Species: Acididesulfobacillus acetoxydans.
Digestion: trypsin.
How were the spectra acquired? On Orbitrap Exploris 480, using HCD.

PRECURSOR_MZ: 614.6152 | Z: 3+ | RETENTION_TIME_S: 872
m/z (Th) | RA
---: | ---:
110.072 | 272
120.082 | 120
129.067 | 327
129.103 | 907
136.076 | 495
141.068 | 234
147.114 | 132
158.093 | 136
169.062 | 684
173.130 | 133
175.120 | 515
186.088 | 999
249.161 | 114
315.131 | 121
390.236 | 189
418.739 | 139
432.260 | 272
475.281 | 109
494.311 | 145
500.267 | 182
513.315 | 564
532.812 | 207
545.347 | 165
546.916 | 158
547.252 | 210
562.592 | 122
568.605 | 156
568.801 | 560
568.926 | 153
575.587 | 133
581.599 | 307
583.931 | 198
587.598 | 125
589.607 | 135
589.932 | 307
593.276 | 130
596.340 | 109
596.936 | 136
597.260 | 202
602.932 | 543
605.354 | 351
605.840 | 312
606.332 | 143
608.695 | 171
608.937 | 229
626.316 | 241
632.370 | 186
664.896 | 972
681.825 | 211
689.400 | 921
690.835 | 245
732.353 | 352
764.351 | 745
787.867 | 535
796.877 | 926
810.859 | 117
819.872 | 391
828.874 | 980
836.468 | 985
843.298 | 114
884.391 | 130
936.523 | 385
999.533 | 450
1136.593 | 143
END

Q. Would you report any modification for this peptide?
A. Yes. Modification entry: oxidation on M4.

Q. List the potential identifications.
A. GQEM[Oxidation]EDHYFGSLKER [0.99]

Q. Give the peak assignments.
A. 186.088: b2, 836.468: y7, 828.874: y13^2, 796.877: y13-64^2, 689.400: y6, 764.351: y12^2, 169.062: b2-17, 568.801: y9^2, 175.120: y1, 136.076: immonium Y, 999.533: y8, 819.872: y13-18^2, 732.353: y12-64^2, 110.072: immonium H, 432.260: y3, 690.835: y11^2, 626.316: y10^2, 608.937: precursor-17^3, 681.825: y11-18^2, 632.370: y5, 500.267: y8^2, 545.347: y4, 1136.593: y9, 418.739: y7^2, 158.093: a2, 884.391: y14-17^2, 593.276: precursor-64^3, 315.131: b3, 120.082: immonium F, 843.298: b7

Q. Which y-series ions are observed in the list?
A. y1, y3, y4, y5, y6, y7, y8, y9, y10, y11, y12 and y13.